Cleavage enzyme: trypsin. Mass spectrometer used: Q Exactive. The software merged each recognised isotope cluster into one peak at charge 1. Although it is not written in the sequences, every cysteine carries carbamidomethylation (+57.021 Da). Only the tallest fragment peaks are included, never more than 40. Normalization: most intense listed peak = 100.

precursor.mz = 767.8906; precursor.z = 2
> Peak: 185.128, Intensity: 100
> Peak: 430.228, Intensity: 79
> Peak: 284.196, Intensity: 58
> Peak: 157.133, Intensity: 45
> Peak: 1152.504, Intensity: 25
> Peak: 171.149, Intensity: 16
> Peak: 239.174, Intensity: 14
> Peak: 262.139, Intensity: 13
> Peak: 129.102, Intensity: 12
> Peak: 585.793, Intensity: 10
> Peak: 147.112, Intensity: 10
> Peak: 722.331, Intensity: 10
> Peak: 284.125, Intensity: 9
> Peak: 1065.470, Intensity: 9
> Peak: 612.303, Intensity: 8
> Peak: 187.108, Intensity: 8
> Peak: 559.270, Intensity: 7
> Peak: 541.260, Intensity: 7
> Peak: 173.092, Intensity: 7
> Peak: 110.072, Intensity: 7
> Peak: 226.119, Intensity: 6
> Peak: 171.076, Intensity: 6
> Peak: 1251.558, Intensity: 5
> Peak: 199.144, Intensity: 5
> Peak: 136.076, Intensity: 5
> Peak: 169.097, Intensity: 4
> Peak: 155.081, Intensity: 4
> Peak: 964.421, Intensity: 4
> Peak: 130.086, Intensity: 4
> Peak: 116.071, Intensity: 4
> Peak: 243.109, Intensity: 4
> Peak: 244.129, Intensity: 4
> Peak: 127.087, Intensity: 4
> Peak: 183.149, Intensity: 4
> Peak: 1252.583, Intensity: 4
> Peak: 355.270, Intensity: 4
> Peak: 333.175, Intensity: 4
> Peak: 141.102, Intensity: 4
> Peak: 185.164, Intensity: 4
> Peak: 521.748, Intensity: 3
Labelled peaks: 147.112 (y1) | 262.139 (y2) | 333.175 (y3) | 430.228 (y4) | 559.270 (y5) | 722.331 (y6) | 1065.470 (y9) | 1152.504 (y10) | 185.128 (b2) | 284.196 (b3) | 129.102 (y1-H2O) | 130.086 (y1-NH3) | 244.129 (y2-H2O) | 541.260 (y5-H2O) | 157.133 (a2) | 141.102 (internal PA-CO) | 169.097 (internal PA) | 171.149 (internal VV-CO) | 187.108 (internal VS) | 199.144 (internal VV) | 243.109 (internal NQ) | 284.125 (internal PAD) | 136.076 (imm(Y))
Sequence: ALVVSTNQYEPADK
Probability: 99%
Mods: none
Elemental formula: C67H107N17O24
Monoisotopic mass: 1533.7675 Da
Bonds covered: 10 of 13
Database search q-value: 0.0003
Measured neutral mass: 1533.767 Da
Stretches of unproven order: A1-L2, T6-Q8